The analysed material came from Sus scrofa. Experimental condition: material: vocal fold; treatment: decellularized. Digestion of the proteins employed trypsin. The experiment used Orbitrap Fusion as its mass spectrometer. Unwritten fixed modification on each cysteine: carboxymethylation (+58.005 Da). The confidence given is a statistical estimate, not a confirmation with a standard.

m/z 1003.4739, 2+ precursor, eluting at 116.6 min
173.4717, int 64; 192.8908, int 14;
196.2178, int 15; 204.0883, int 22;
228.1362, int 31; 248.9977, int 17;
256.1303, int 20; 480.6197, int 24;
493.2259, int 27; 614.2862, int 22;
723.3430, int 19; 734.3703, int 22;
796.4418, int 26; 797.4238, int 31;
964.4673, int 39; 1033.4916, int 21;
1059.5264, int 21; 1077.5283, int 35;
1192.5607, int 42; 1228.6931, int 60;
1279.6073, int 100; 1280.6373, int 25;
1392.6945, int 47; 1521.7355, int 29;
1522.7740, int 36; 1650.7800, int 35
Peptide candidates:
1. GAQVEEIWSLEPEN(deam)FEK 65%
Neutral mass: 2004.933 Da
Labelled peaks:
m/z 1279.6073: y10
m/z 1392.6945: y11
m/z 1521.7355: y12
m/z 1650.7800: y13
m/z 614.2862: b6